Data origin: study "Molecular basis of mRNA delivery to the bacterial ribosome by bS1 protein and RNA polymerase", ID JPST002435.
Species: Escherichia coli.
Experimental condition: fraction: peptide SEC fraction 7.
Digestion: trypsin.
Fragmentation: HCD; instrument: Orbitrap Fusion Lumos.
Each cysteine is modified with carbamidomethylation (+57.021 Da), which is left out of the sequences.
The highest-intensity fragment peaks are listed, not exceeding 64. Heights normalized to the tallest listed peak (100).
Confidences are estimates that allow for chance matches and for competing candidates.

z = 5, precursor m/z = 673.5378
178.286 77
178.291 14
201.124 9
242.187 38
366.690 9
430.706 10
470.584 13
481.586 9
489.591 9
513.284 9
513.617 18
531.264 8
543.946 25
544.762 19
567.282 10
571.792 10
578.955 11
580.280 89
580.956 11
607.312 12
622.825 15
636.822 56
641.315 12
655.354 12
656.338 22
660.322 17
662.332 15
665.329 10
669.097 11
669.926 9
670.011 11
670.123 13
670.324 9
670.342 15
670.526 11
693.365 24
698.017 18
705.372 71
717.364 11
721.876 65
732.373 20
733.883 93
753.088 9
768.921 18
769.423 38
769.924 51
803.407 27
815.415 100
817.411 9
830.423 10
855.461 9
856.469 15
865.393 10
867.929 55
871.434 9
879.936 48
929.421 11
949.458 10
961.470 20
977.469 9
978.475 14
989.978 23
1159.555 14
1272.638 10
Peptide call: IAGHHSQEIDAILGYEYGPVAVHRDDMITR - very likely
PTMs: none
Molecular formula: C147H227N43O46S
Theoretical neutral mass: 3362.6466 Da
Precursor error: +1.8 ppm
Bond coverage: 12 of 29
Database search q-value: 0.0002
Taxon: Escherichia coli
Residues the ladder does not order: I1-E8, I9-D10, P19-V20, V22-R30
Fragment matches: 430.706: b8 2+, 470.584: y12 3+, 481.586: b14 3+, 489.591: y13 3+, 543.946: y14 3+, 544.762: b10 2+, 571.792: y9 2+, 578.955: b16 3+, 580.280: b11 2+, 607.312: y10 2+, 636.822: b12 2+, 641.315: y16 3+, 660.322: y17 3+, 693.365: b13 2+, 698.017: y18 3+, 705.372: y12 2+, 721.876: b14 2+, 733.883: y13 2+, 803.407: b15 2+, 815.415: y14 2+, 867.929: b16 2+, 879.936: y15 2+, 949.458: b17 2+, 961.470: y16 2+, 989.978: y17 2+, 1159.555: b11, 1272.638: b12